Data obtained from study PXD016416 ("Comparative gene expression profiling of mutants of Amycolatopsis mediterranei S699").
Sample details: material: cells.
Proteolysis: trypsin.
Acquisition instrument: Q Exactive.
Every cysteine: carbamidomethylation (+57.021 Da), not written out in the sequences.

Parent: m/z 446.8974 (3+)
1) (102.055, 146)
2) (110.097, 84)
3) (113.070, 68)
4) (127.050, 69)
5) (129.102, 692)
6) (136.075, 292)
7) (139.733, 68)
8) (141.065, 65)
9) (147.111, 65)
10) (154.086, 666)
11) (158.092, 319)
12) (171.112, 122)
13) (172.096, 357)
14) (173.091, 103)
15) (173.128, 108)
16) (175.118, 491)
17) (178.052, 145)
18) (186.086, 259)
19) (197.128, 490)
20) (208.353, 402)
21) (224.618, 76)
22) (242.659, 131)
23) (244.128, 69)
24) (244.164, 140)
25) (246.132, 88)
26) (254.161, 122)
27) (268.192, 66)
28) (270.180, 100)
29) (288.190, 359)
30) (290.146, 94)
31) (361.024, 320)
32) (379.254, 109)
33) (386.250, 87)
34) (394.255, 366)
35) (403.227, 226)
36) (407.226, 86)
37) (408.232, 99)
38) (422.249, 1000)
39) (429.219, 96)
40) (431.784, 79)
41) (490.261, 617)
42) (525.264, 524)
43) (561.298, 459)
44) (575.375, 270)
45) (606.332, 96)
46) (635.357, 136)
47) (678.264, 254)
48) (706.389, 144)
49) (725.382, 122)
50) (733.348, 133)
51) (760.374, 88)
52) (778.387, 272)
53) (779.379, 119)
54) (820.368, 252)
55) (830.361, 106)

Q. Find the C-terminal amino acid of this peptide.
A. R = arginine.

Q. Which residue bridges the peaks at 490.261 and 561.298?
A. The match is alanine (A): gap 71.037, residue mass 71.037.

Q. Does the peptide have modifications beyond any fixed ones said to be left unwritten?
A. No, nothing to report.

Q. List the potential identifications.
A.
* RPPAPSGDASIDR 99%

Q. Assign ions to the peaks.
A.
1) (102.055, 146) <?>
2) (110.097, 84) <?>
3) (113.070, 68) <?>
4) (127.050, 69) <?>
5) (129.102, 692) <?>
6) (136.075, 292) <?>
7) (139.733, 68) <?>
8) (141.065, 65) <?>
9) (147.111, 65) <?>
10) (154.086, 666) <?>
11) (158.092, 319) <y1-NH3>
12) (171.112, 122) <?>
13) (172.096, 357) <?>
14) (173.091, 103) <?>
15) (173.128, 108) <?>
16) (175.118, 491) <y1>
17) (178.052, 145) <?>
18) (186.086, 259) <?>
19) (197.128, 490) <?>
20) (208.353, 402) <?>
21) (224.618, 76) <?>
22) (242.659, 131) <?>
23) (244.128, 69) <?>
24) (244.164, 140) <?>
25) (246.132, 88) <?>
26) (254.161, 122) <b2>
27) (268.192, 66) <?>
28) (270.180, 100) <?>
29) (288.190, 359) <?>
30) (290.146, 94) <y2>
31) (361.024, 320) <?>
32) (379.254, 109) <?>
33) (386.250, 87) <?>
34) (394.255, 366) <a4>
35) (403.227, 226) <y3>
36) (407.226, 86) <?>
37) (408.232, 99) <?>
38) (422.249, 1000) <b4>
39) (429.219, 96) <?>
40) (431.784, 79) <?>
41) (490.261, 617) <y4>
42) (525.264, 524) <b11²⁺>
43) (561.298, 459) <y5>
44) (575.375, 270) <?>
45) (606.332, 96) <b6>
46) (635.357, 136) <?>
47) (678.264, 254) <?>
48) (706.389, 144) <?>
49) (725.382, 122) <?>
50) (733.348, 133) <y7>
51) (760.374, 88) <b8-H2O>
52) (778.387, 272) <b8>
53) (779.379, 119) <?>
54) (820.368, 252) <y8>
55) (830.361, 106) <?>

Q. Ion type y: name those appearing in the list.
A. y1, y2, y3, y4, y5, y7 and y8.

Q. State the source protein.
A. Glutamate dehydrogenase (RAM_35035, A0A9R0UC81), residues 894 to 906.

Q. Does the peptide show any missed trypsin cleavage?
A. Missed cleavages: none.